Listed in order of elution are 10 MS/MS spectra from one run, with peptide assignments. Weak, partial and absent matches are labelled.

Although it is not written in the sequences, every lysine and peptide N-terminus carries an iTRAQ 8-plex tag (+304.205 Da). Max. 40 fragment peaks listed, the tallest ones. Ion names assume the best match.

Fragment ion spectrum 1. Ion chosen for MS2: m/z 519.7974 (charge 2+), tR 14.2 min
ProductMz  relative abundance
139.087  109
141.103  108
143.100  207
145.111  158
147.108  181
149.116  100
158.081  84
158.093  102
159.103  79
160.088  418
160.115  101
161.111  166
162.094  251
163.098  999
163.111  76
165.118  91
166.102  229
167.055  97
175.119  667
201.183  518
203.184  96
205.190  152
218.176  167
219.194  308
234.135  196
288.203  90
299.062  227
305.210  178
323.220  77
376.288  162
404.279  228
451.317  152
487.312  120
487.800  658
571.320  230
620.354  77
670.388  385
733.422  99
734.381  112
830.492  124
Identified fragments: no ion series assigned
First choice: unassigned

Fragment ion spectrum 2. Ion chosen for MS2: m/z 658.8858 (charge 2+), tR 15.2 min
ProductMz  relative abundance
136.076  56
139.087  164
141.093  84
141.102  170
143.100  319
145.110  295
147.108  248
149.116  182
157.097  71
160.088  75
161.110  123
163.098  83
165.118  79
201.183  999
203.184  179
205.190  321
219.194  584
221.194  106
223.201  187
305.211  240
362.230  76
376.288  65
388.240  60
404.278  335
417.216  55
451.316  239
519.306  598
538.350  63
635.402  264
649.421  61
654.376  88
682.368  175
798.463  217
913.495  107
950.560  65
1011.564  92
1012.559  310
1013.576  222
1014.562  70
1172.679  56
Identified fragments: no ion series assigned
First choice: none found

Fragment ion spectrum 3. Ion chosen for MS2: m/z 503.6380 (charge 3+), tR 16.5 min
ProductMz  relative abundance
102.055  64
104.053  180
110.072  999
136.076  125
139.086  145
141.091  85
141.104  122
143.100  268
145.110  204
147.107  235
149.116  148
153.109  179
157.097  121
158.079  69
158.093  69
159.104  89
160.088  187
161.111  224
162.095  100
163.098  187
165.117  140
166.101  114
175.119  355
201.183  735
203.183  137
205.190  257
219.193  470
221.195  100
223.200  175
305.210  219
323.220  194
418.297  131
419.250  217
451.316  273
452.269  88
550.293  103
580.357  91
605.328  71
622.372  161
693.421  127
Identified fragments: 451.316 -> y1 +K, 580.357 -> y2 +E, 693.421 -> b4, 102.055 -> E immonium, 110.072 -> H immonium, 305.210 -> cleaved tag
First choice: FVAAVHEK, 0.35 / another sequence or form, 0.65

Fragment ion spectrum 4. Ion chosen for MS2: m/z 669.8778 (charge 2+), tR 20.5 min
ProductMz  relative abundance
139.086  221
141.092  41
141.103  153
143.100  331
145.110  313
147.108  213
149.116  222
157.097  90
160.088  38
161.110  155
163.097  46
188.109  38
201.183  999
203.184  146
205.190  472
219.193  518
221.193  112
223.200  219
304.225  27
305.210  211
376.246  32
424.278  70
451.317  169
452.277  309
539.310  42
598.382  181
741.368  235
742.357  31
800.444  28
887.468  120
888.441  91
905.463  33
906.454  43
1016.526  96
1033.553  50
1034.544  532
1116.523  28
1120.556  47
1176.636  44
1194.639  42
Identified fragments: no ion series assigned
First choice: not identified

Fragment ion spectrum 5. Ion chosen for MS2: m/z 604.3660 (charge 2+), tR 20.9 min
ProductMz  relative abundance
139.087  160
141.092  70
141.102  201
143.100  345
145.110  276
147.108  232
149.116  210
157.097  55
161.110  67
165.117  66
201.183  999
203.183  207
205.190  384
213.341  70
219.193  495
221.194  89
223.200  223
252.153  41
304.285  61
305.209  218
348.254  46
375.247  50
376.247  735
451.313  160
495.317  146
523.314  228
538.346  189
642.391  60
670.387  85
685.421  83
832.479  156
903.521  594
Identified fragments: no ion series assigned
First choice: not identified

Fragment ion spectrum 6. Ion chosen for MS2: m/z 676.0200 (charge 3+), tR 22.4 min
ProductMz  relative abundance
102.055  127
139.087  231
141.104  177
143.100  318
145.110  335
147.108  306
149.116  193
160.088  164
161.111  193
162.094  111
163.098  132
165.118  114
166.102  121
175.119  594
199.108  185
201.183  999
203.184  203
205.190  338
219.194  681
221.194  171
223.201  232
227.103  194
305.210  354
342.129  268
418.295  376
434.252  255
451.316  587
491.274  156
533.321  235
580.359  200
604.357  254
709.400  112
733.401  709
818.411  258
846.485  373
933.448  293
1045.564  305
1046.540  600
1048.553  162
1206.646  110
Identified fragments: no ion series assigned
First choice: unidentified

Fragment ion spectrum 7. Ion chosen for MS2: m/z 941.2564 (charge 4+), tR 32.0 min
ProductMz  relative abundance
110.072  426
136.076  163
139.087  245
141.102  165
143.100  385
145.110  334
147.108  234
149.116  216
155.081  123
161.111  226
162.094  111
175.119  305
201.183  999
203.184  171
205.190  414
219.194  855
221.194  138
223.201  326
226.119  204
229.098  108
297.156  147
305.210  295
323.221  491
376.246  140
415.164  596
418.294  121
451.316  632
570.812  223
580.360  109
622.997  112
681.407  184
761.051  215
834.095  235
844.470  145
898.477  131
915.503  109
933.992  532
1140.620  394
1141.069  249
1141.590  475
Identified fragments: no ion series assigned
First choice: none found

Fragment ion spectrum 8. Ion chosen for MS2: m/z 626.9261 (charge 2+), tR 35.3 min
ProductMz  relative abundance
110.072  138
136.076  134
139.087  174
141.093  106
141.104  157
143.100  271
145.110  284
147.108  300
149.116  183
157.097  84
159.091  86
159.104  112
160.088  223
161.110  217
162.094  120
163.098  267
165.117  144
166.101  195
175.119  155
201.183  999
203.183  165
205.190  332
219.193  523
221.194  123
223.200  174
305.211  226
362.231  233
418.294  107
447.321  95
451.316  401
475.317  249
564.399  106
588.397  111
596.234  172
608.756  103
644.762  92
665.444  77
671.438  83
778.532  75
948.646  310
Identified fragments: no ion series assigned
First choice: unidentified

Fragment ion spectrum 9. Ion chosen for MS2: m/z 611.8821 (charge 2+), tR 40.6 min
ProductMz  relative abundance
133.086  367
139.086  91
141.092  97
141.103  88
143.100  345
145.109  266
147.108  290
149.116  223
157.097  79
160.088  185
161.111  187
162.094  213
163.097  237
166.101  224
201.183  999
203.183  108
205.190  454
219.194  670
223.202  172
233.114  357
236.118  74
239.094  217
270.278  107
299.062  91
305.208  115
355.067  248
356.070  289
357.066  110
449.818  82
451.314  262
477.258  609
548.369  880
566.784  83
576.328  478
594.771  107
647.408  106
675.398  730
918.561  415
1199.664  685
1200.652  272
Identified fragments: no ion series assigned
First choice: no peptide assigned

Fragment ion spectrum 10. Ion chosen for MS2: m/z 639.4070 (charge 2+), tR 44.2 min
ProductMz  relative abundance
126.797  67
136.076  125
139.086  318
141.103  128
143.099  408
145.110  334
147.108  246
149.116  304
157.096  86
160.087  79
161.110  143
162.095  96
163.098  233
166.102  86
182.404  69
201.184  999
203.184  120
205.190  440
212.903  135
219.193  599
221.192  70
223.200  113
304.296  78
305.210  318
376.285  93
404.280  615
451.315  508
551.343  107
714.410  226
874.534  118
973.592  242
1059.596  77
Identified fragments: no ion series assigned
First choice: not identified

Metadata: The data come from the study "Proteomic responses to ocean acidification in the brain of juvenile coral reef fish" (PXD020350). Sampled organism(s): Acanthochromis polyacanthus. Experimental condition: material: whole brain; time: juvenile, 5 weeks old; extract: protein, tryptic peptides, SCX fractionated; mixed channels: control and elevated CO2 (short-term, long-term, inter-generational) for sensitive and tolerant parental phenotypes. Protease for the digest: trypsin. Tandem mass spectra were obtained on Q Exactive HF.